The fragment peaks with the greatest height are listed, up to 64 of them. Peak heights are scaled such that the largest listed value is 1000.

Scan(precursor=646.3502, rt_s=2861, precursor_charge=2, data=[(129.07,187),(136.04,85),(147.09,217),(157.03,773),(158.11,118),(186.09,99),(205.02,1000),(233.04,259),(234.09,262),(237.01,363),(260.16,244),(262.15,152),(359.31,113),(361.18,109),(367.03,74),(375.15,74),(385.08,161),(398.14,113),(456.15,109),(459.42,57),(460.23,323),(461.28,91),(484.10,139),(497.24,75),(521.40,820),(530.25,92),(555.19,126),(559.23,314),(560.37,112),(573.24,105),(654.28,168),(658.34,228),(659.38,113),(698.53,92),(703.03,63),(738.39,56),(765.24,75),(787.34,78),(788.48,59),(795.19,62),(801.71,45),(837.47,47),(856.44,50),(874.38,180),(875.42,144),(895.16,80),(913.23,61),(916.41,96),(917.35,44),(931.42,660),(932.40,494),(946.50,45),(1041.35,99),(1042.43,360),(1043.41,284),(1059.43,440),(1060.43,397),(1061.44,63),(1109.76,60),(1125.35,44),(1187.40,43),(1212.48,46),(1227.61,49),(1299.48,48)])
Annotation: 205.02 (a2), 521.40 (y10-H2O(2+)), 931.42 (y9), 932.40 (y9 isotope), 1059.43 (y10), 1042.43 (y10-NH3), 460.23 (y4), 559.23 (y5), 1043.41 (y10-NH3 isotope), 233.04 (b2), 260.16 (y2), 658.34 (y6), 147.09 (y1), 129.07 (y1-H2O), 874.38 (y8), 659.38 (y6 isotope), 359.31 (y3), 560.37 (y5 isotope), 361.18 (b3), 916.41 (b9-NH3), 530.25 (y10(2+)), 461.28 (y4 isotope), 787.34 (y7), 856.44 (y8-H2O), 917.35 (b9-NH3 isotope)
Peptide: TMQGSEVVTVLK [99%]
Modified residues: none | Elemental formula: C55H98N14O19S | Explained intensity: 59% | Bonds covered: 10 of 11 | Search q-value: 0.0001 | Residues the ladder does not order: T1-M2

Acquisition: Sample species: Xenopus laevis. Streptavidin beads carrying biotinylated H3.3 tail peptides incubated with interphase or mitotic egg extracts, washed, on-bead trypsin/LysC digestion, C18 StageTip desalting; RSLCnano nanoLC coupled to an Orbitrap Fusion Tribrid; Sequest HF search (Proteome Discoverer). Recorded for this sample: material: egg extract; extract: biotinylated H3.3 N-terminal tail peptide pull-down, streptavidin beads. Enzymatic digestion was performed using trypsin. How were the ions fragmented? By HCD. Fragment m/z values are accurate only to about 0.5.